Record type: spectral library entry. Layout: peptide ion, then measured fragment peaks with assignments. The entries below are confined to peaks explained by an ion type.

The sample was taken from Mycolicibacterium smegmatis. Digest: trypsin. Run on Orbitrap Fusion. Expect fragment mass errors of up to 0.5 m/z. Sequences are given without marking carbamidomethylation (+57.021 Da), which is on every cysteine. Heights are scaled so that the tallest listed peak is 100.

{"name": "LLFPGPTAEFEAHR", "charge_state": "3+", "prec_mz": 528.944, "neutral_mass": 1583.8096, "moz": [120.2, 175.1, 199.2, 227.2, 312.2, 383.3, 430.4, 512.3, 558.0, 606.5, 659.4, 660.4, 680.0, 788.4, 859.5, 860.4, 960.5, 961.5, 1057.5, 1114.6, 1115.6], "relInt": [28, 29, 100, 59, 11, 19, 12, 15, 50, 58, 49, 17, 17, 22, 57, 25, 32, 16, 14, 35, 24], "label": ["immonium F", "y1", "a2", "b2", "y2", "y3", "y7(2+)", "y4", "y10(2+)", "y11(2+)", "y5", "y5 isotope", "y12(2+)", "y6", "y7", "y7 isotope", "y8", "y8 isotope", "y9", "y10", "y10 isotope"]}
Posterior probability: 99%

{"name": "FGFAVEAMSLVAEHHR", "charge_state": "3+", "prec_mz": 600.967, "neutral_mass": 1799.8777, "moz": [120.2, 175.2, 187.1, 205.1, 312.2, 577.1, 640.4, 649.3, 650.3, 748.5, 861.4, 948.5, 949.6, 1079.6, 1150.8], "relInt": [100, 51, 35, 42, 32, 26, 21, 59, 30, 64, 22, 47, 33, 19, 37], "label": ["immonium F", "y1", "b2-H2O", "b2", "y2", "b11(2+)", "y11(2+)", "y5", "y5 isotope", "y6", "y7", "y8", "y8 isotope", "y9", "y10"]}
Posterior probability: 99%

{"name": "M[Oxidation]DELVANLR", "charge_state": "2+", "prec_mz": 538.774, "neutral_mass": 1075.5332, "moz": [175.1, 235.1, 245.1, 263.1, 385.3, 392.1, 393.2, 473.4, 572.4, 685.5, 686.5, 814.5, 815.5, 929.4], "relInt": [50, 20, 18, 41, 21, 56, 21, 76, 100, 97, 27, 49, 26, 23], "label": ["y1", "a2", "b2-H2O", "b2", "y3-NH3", "b3", "b3 isotope", "y4", "y5", "y6", "y6 isotope", "y7", "y7 isotope", "y8"]}
Posterior probability: 99%